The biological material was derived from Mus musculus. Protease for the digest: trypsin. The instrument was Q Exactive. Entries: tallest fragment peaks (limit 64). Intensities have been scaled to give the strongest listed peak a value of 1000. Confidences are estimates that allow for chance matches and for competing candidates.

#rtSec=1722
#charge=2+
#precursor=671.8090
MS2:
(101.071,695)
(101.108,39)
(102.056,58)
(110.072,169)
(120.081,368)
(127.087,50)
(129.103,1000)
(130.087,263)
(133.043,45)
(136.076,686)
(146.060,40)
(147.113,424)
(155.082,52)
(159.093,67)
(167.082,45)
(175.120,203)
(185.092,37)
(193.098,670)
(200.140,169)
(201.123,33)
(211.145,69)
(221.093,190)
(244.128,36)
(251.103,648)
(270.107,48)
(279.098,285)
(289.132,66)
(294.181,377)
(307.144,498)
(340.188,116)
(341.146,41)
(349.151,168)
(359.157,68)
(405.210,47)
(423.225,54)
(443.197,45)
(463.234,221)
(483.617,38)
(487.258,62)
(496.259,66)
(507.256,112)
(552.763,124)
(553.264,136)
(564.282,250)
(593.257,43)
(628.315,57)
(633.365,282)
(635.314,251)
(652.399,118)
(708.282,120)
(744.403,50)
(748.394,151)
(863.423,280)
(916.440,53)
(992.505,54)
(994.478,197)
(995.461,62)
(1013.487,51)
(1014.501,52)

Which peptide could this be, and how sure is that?
GYQMDLATGVC[Carbamidomethyl]K
ID confidence: 99%

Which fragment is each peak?
147.11 [y1] | 307.14 [y2] | 463.23 [y4] | 564.28 [y5] | 635.31 [y6] | 748.39 [y7] | 863.42 [y8] | 994.48 [y9] | 221.09 [b2] | 349.15 [b3] | 129.10 [y1-H2O] | 130.09 [y1-NH3] | 289.13 [y2-H2O] | 552.76 [y10-H2O++] | 193.10 [a2] | 101.07 [imm. Q] | 101.11 [imm. K] | 133.04 [imm. C(cam)] | 136.08 [imm. Y] | 553.26 [y10-H2O++ 13C]

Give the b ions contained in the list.
b2 and b3.